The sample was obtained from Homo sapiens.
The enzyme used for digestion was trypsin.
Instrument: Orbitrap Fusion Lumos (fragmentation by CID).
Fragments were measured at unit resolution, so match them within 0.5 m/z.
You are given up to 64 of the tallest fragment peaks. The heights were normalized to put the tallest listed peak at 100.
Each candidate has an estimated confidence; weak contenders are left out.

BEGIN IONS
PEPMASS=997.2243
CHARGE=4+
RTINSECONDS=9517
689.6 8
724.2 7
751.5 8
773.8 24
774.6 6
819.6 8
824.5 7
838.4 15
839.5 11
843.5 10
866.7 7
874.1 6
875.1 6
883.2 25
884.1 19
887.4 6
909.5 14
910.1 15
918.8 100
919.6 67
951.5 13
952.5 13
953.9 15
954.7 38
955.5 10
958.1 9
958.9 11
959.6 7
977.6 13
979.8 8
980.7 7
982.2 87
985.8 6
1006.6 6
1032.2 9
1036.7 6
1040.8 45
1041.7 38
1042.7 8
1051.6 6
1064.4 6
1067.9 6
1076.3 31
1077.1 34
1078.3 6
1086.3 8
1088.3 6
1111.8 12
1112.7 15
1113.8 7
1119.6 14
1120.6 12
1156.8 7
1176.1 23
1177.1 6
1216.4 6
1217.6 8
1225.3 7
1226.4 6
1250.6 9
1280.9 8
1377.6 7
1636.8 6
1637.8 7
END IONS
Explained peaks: y6 = 751.5 | y7 = 838.4 | y7 13C = 839.5 | b5 = 843.5 | y16++ = 883.2 | b13++ = 918.8 | y8 = 951.5 | b6 = 1006.6 | y19++ = 1040.8 | y9 = 1064.4 | y20++ = 1076.3 | y21++ or b17++ = 1111.8 | b7 = 1119.6 | b7 13C = 1120.6 | y23++ = 1225.3 | b9 = 1377.6 | b11 = 1636.8 | b11 13C = 1637.8
What it could be:
1. [+229.1629]-LADWQYIEEC[+57.0215]VQAASPMPLFGNGDILSFEDANR, probability 90%
Elemental formula: C174[13C]4H266N43[15N]O56S2
Precursor error: -4.6 ppm
Intensity explained: 34%
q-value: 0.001
Species: Homo sapiens
Precursor neutral mass: 3984.868 Da